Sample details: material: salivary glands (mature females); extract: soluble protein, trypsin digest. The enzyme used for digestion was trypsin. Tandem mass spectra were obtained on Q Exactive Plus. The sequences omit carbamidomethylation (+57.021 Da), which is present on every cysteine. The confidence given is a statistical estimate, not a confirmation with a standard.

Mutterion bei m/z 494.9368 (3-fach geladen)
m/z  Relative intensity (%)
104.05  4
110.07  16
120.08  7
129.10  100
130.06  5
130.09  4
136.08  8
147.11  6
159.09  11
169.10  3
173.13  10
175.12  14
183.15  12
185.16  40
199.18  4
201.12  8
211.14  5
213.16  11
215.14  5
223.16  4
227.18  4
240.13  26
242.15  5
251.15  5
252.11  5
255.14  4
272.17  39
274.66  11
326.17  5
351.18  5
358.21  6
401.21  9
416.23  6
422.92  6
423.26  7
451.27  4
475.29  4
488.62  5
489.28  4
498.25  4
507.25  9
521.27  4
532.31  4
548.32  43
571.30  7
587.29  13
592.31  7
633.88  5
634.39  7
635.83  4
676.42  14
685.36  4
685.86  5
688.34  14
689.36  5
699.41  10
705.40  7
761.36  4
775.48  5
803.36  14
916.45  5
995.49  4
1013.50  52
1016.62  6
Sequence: IVEKPIDTWEPR (0.99)
Mods: none | Chemical formula: C68H107N17O20 | Theoretical neutral mass: 1481.7878 Da | Precursor mass error: +0.5 ppm | Intensity explained: 39% | Bond coverage: 11 of 11 | Neutral mass: 1481.789 Da | Order taken from the database: none
Annotated peaks: 175.12 y1, 272.17 y2, 401.21 y3, 587.29 y4, 688.34 y5, 803.36 y6, 916.45 y7, 1013.50 y8, 507.25 y8(2+), 571.30 y9(2+), 635.83 y10(2+), 685.36 y11(2+), 213.16 b2, 255.14 y2-NH3, 995.49 y8-H2O, 498.25 y8-H2O(2+), 185.16 a2, 326.17 internal PID, 159.09 imm. W, 685.86 y11(2+) 13C